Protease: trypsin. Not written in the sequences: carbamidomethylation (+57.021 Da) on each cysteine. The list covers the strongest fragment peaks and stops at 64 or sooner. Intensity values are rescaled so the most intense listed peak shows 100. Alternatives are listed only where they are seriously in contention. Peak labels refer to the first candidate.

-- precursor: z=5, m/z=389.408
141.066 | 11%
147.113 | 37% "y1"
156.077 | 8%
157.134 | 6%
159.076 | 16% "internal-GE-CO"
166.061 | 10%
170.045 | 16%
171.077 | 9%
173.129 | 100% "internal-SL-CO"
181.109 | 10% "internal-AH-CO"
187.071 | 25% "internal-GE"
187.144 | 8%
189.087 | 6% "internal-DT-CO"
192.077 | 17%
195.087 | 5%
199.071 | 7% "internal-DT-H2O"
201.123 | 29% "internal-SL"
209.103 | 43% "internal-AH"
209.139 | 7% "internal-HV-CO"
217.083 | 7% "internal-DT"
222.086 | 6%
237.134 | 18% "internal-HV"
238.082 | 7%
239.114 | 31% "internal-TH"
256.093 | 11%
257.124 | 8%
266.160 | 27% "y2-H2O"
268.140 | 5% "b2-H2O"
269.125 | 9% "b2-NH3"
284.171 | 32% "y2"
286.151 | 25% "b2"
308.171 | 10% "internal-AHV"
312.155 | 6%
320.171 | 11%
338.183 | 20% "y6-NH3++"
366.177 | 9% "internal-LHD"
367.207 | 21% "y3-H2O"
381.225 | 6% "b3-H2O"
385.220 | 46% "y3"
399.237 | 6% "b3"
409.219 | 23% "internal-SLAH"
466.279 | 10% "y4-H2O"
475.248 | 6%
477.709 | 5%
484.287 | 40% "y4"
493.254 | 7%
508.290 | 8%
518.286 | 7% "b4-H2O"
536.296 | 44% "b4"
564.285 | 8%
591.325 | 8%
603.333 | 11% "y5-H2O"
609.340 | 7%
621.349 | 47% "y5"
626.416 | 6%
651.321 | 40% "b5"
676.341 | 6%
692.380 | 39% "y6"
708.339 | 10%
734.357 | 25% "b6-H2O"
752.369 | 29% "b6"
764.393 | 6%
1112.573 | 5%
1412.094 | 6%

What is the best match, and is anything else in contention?
ERLHDTIGESLAHVTHK, confident

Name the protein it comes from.
Catalase (katA, P77872, Helicobacter pylori), residues 442 to 458.